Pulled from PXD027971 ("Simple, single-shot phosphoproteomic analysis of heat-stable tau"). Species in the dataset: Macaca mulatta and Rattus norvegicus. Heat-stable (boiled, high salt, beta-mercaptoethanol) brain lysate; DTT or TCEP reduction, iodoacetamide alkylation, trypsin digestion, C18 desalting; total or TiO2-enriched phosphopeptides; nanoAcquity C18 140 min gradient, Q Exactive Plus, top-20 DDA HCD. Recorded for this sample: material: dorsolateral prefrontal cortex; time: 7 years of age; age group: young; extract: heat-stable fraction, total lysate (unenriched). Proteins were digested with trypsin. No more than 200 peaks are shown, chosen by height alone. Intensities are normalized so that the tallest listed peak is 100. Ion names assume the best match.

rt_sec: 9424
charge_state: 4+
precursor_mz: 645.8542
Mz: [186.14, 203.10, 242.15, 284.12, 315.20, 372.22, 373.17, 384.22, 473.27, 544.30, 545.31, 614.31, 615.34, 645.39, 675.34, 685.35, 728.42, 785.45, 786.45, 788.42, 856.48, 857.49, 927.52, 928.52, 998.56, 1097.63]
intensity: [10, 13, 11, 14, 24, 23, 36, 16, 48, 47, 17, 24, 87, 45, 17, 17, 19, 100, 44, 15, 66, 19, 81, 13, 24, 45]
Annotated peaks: 315.20 [y3]; 372.22 [y4]; 473.27 [y5]; 544.30 [y6]; 615.34 [y7]; 728.42 [y8]; 785.45 [y9]; 856.48 [y10]; 927.52 [y11]; 998.56 [y12]; 1097.63 [y13]; 373.17 [b4]; 614.31 [b7]; 685.35 [b8]; 384.22 [y9-H2O²⁺]; 284.12 [b3-H2O]; 242.15 [internal-AVA]; 545.31 [y6 iso1]; 786.45 [y9 iso1]; 857.49 [y10 iso1]
Best match: ATEAVAAAVGTGAATAAVVAAAGIAATGPAK
Assignment confidence: high, 90%
Precursor mass error: -1.6 ppm | Explained intensity: 87% | Backbone bonds with an ion: 14 of 30